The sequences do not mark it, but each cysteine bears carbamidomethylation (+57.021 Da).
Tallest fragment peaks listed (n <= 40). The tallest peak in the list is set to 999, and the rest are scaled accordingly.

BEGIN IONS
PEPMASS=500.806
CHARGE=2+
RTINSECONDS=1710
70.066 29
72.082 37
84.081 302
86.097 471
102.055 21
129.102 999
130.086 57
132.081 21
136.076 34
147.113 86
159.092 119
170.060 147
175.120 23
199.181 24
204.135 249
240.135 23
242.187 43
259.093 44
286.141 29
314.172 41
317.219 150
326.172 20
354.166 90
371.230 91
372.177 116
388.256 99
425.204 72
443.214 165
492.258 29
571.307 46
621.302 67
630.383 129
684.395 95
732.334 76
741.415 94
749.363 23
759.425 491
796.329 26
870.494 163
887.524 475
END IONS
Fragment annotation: 129.102 = y(1)-H2O | 759.425 = y(7) | 887.524 = y(8) | 86.097 = imm. L/I | 84.081 = imm. K-NH3 | 204.135 = y(2) | 443.214 = int. EELA | 870.494 = y(8)-NH3 | 317.219 = y(3) | 630.383 = y(6) | 372.177 = int. EEL | 388.256 = y(4) | 684.395 = b(6) | 741.415 = y(7)-H2O | 371.230 = b(3) | 354.166 = int. EEL-H2O | 147.113 = y(1) | 130.086 = y(1)-NH3 | 259.093 = int. EE | 242.187 = b(2) | 314.172 = int. ELA | 102.055 = imm. E
Proposed sequence: IKEELAIGK
Probability correct: 0.99
Chemical formula: C45H81N11O14; Calculated monoisotopic mass: 999.5964 Da; Bond coverage: 7 of 8; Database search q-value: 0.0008; Source protein: Protein translocase subunit SecD (secD, A0A0B7H0V4); Residues the ladder does not order: E4-L5

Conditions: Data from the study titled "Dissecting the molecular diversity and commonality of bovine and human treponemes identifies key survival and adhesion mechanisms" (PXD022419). Sample conditions: organism: Treponema phagedenis; material: cell pellet. The proteins underwent trypsin digestion. Spectrometer: Q Exactive.